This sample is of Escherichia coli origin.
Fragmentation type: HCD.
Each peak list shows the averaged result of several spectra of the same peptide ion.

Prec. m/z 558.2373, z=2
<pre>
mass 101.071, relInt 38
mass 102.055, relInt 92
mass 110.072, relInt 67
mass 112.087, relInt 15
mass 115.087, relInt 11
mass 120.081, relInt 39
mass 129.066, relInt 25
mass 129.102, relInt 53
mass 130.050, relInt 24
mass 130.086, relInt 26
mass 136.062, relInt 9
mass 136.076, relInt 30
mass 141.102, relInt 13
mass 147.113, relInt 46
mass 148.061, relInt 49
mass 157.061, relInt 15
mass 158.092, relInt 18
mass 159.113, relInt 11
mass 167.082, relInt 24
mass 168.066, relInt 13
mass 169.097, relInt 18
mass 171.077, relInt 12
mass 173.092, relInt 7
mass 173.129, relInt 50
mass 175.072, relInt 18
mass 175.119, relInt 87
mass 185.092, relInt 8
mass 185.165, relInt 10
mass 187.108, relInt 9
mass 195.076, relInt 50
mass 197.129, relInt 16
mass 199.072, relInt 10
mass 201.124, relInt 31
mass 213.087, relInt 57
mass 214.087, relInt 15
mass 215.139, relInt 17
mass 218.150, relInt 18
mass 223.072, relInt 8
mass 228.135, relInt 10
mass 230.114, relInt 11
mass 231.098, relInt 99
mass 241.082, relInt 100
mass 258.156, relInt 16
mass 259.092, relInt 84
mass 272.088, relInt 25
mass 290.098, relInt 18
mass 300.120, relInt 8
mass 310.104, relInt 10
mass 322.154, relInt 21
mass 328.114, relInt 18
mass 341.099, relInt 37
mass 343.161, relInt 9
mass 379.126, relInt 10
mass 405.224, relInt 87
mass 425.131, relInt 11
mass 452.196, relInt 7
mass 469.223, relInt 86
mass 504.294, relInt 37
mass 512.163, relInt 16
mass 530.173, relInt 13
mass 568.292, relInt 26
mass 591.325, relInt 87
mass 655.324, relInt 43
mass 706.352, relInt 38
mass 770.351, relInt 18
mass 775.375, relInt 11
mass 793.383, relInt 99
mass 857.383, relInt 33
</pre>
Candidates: {"EESDSVFM(ox)R": 0.99}
Monoisotopic mass: 1114.4601 Da
Intensity explained: 56%
Backbone bonds with an ion: 7 of 8
Protein match: Uncharacterized protein YbeL (ybeL, P0AAT9)
Position in protein: 72-80
Order taken from the database: none
Marked peaks:
  175.119 y(1)
  322.154 y(2)
  469.223 y(3)
  568.292 y(4)
  655.324 y(5)
  770.351 y(6)
  857.383 y(7)
  259.092 b(2)
  158.092 y(1)-NH3
  258.156 y(2)-CH4SO
  405.224 y(3)-CH4SO
  452.196 y(3)-NH3
  504.294 y(4)-CH4SO
  591.325 y(5)-CH4SO
  706.352 y(6)-CH4SO
  793.383 y(7)-CH4SO
  241.082 b(2)-H2O
  328.114 b(3)-H2O
  530.173 b(5)-H2O
  102.055 a(1)
  231.098 a(2)
  272.088 SDS-H2O internal
  290.098 SDS internal
  112.087 immonium R-NH3
  120.081 immonium F